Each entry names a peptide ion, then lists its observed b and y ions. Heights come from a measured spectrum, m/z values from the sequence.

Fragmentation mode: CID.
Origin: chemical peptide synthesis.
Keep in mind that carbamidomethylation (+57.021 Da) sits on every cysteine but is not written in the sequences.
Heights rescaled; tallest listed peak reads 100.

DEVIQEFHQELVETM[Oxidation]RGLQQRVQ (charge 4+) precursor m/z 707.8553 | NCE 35
245.077;7 b2 / 344.145;7 b3 / 457.229;3 b4 / 487.593;1 y12+++ / 530.305;1 y4 / 563.762;2 b9++ / 566.306;3 y9++ / 585.288;2 b5 / 610.988;2 y15+++ / 616.830;6 y10++
628.283;8 b10++ / 656.674;12 y16+++ / 658.363;3 y5 / 667.651;3 b16+++ / 681.351;12 y11++ / 684.825;7 b11++ / 686.658;2 b17+++ / 714.330;1 b6 / 724.353;2 b18+++ / 730.886;20 y12++
734.359;5 b12++ / 748.711;9 y18+++ / 767.039;1 b19+++ / 787.428;7 y13++ / 791.397;51 y19+++ / 798.881;3 b13++ / 809.725;4 b20+++ / 828.469;2 y7 / 829.092;100 y20+++ / 849.404;2 b14++
851.949;2 y14++ / 861.399;2 b7 / 862.115;81 y21+++ / 894.782;7 b22+++ / 905.129;2 y22+++ / 915.978;3 y15++ / 922.922;1 b15++ / 1029.484;1 b17++ / 1255.559;1 b10

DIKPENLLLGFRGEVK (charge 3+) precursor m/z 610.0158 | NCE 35
246.181;5 y2 / 453.264;1 y8++ / 623.369;2 y11++ / 687.891;1 y12++ / 697.352;1 b6 / 727.412;2 b13++ / 735.415;3 y6 / 736.417;100 y13++ / 792.436;31 y7 / 800.464;13 y14++
810.436;2 b7 / 841.467;4 b15++ / 905.520;3 y8

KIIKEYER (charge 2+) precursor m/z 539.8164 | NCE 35
175.119;6 y1 / 242.186;10 b2 / 304.162;2 y2 / 355.270;13 b3 / 362.685;8 y5++ / 419.227;18 y6++ / 452.761;7 b7++ / 467.225;68 y3 / 475.769;47 y7++ / 483.365;19 b4
596.267;33 y4 / 612.408;4 b5 / 724.362;50 y5 / 837.446;100 y6 / 904.514;12 b7 / 950.531;34 y7

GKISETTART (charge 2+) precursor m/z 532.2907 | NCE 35
186.124;32 b2 / 275.153;4 y5++ / 276.167;6 y2 / 299.208;24 b3 / 347.204;7 y3 / 386.240;9 b4 / 439.733;8 y8++ / 448.251;17 y4 / 472.762;53 b9++ / 503.780;8 y9++
515.282;30 b5 / 549.299;35 y5 / 616.330;5 b6 / 678.342;21 y6 / 717.378;3 b7 / 765.374;100 y7 / 788.415;4 b8 / 878.458;91 y8

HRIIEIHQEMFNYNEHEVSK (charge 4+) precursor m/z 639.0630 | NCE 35
200.443;1 y5+++ / 204.129;1 b3++ / 217.131;4 b5+++ / 231.632;1 y4++ / 234.145;13 y2 / 243.457;1 y6+++ / 260.671;3 b4++ / 294.167;7 b2 / 300.161;6 y5++ / 325.193;3 b5++
333.213;10 y3 / 343.198;3 b8+++ / 364.682;1 y6++ / 373.840;3 y9+++ / 381.735;4 b6++ / 386.212;9 b9+++ / 407.251;4 b3 / 421.704;7 y7++ / 422.863;6 y10+++ / 429.892;9 b10+++
450.264;30 b7++ / 462.256;18 y4 / 466.543;7 y11+++ / 503.235;15 y8++ / 509.558;7 y12+++ / 514.293;36 b8++ / 516.930;22 b12+++ / 520.335;15 b4 / 552.244;9 y13+++ / 560.257;21 y9++
571.284;22 b13+++ / 578.815;28 b9++ / 597.930;58 y14+++ / 599.315;42 y5 / 609.298;24 b14+++ / 633.791;4 y10++ / 644.335;16 b10++ / 649.378;100 b5 / 652.312;9 b15+++ / 678.639;4 y16+++
697.999;16 b16+++ / 699.311;22 y11++ / 716.334;7 y17+++ / 717.869;22 b11++ / 728.357;27 y6 / 741.013;54 b17+++ / 762.462;40 b6 / 763.833;30 y12++ / 774.891;88 b12++ / 803.046;43 b19+++
806.062;6 y19+++ / 827.862;54 y13++ / 842.400;45 y7 / 856.422;25 b13++ / 896.391;19 y14++ / 899.521;18 b7 / 913.444;16 b14++ / 977.965;6 b15++ / 1005.464;12 y8 / 1017.455;3 y16++
1027.580;3 b8 / 1119.506;4 y9 / 1130.539;3 y18++

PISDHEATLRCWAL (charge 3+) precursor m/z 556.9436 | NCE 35
203.139;3 y2 / 211.144;2 b2 / 298.176;3 b3 / 340.156;5 b6++ / 353.179;1 y5++ / 375.674;4 b7++ / 389.218;2 y3 / 413.203;1 b4 / 426.198;12 b8++ / 460.245;2 y7++
482.740;10 b9++ / 550.262;2 b5 / 628.814;2 y10++ / 640.806;4 b11++ / 705.350;23 y5 / 729.843;17 y12++ / 733.846;28 b12++ / 750.342;6 b7 / 769.364;100 b13++ / 786.385;5 y13++
818.434;2 y6 / 919.482;3 y7 / 990.519;2 y8

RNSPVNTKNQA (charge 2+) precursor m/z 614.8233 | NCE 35
218.114;5 y2 / 271.151;5 b2 / 277.656;2 b5++ / 332.156;11 y3 / 358.183;27 b3 / 385.201;1 b7++ / 387.709;1 y7++ / 449.249;8 b8++ / 455.236;5 b4 / 460.251;20 y4
479.751;3 y9++ / 506.270;25 b9++ / 536.773;12 y10++ / 554.305;54 b5 / 561.299;55 y5 / 570.299;97 b10++ / 668.347;49 b6 / 675.342;13 y6 / 769.395;47 b7 / 774.410;2 y7
871.463;7 y8 / 897.490;100 b8 / 958.495;5 y9 / 1011.533;24 b9 / 1072.538;3 y10